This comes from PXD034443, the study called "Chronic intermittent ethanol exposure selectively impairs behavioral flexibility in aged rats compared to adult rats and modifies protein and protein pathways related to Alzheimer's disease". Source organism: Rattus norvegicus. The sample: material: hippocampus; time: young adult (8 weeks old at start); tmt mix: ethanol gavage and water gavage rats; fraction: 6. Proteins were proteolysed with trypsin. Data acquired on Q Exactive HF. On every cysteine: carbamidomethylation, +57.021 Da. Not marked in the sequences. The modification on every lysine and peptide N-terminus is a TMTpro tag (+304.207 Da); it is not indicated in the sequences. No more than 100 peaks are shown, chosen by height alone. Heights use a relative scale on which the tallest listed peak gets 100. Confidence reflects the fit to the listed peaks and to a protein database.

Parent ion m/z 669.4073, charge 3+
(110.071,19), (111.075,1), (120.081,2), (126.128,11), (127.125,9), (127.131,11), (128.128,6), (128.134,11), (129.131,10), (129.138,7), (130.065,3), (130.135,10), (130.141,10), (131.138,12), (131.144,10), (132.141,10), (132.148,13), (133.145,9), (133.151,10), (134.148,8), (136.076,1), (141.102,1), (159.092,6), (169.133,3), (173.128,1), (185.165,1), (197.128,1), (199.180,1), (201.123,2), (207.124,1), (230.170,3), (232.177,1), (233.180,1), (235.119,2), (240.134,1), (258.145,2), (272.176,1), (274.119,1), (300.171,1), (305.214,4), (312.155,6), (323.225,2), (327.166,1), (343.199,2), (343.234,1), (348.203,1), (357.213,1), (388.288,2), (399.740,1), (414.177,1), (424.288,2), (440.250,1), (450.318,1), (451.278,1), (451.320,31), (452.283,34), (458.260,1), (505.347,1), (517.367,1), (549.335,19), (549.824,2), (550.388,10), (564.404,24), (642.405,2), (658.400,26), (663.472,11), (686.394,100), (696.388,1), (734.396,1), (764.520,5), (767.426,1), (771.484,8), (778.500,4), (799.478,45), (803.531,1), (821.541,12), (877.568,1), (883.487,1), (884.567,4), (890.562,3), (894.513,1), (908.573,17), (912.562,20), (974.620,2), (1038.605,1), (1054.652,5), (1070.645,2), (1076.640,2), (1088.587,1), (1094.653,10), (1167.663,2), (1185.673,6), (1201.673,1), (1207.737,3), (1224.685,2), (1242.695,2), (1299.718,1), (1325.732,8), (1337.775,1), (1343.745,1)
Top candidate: FPHLLWSGTVLK, 99%
Mods: only the fixed ones; Elemental formula: C85[13C]14H154N18[15N]4O21; Mass error: -0.5 ppm; Matched intensity: 89%; Bonds covered: 11 of 11; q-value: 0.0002
Fragment assignments: 110.071 is imm. H | 111.075 is imm. H 13C | 120.081 is imm. F | 126.128 is reporter | 127.125 is reporter | 127.131 is reporter | 128.128 is reporter | 128.134 is reporter | 129.131 is reporter | 129.138 is reporter | 130.135 is reporter | 130.141 is reporter | 131.138 is reporter | 131.144 is reporter | 132.141 is reporter | 132.148 is reporter | 133.145 is reporter | 133.151 is reporter | 134.148 is reporter | 159.092 is imm. W | 173.128 is internal TV-CO | 201.123 is internal TV | 207.124 is internal PH-CO | 235.119 is internal PH | 240.134 is internal GTV-H2O | 258.145 is internal GTV | 272.176 is internal LW-CO | 274.119 is internal WS | 300.171 is internal LW | 305.214 is intact tag | 348.203 is internal PHL | 424.288 is a1 | 451.320 is y1 | 452.283 is b1 | 549.335 is b2 | 549.824 is b6++ | 564.404 is y2 | 658.400 is a3 | 663.472 is y3 | 686.394 is b3 | 734.396 is internal PHLLWS | 764.520 is y4 | 771.484 is a4 | 799.478 is b4 | 803.531 is y5-H2O | 821.541 is y5 | 884.567 is a5 | 890.562 is y6-H2O | 908.573 is y6 | 912.562 is b5 | 1076.640 is y7-H2O | 1094.653 is y7 | 1167.663 is b7-H2O | 1185.673 is b7 | 1207.737 is y8 | 1224.685 is b8-H2O | 1242.695 is b8 | 1325.732 is b9-H2O | 1343.745 is b9